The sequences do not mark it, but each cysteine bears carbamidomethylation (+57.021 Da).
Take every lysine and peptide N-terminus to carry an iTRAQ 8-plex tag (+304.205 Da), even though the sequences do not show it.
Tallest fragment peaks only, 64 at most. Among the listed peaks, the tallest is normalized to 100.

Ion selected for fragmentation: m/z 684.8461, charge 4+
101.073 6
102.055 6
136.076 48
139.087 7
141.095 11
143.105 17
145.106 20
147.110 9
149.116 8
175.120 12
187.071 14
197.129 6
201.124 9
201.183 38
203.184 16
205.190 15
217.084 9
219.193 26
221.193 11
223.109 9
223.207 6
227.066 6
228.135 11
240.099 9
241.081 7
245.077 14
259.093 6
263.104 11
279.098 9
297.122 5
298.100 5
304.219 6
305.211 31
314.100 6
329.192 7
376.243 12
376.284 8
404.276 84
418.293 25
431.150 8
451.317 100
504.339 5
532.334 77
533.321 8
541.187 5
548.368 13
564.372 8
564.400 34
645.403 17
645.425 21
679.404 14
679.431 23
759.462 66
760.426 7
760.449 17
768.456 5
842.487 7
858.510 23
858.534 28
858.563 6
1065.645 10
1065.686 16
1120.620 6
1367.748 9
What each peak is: y1 451.317, b1 404.276, b2 532.334, b4 759.462, imm(Y) 136.076, y2 564.400, whole tag 305.211, b5 858.534, y3 679.431, b3 645.425, int GE 187.071, int DE 245.077, int LN 228.135, int YD 279.098, a1 376.284, int EE-H2O 241.081, y4 842.487, imm(E) 102.055, int EE 259.093, b7 1120.620, int DE-H2O 227.066, a2 504.339
Top hit: VQLNVFDEQGEEDSYDLK (0.99)
Modifications: only the fixed ones
Share of listed intensity explained: 55%
Protein: Diaphanous related formin 1 (DIAPH1, A0ABI8AE15)
Taxon: Felis catus
Order not shown by the fragments: F6-D7, E8-S14

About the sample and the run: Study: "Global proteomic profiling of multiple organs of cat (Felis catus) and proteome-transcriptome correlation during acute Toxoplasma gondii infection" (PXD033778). Organism: Felis catus. Sample details: time: 7 days post-infection. Cleaved with trypsin. Mass spectrometer used: TripleTOF 5600.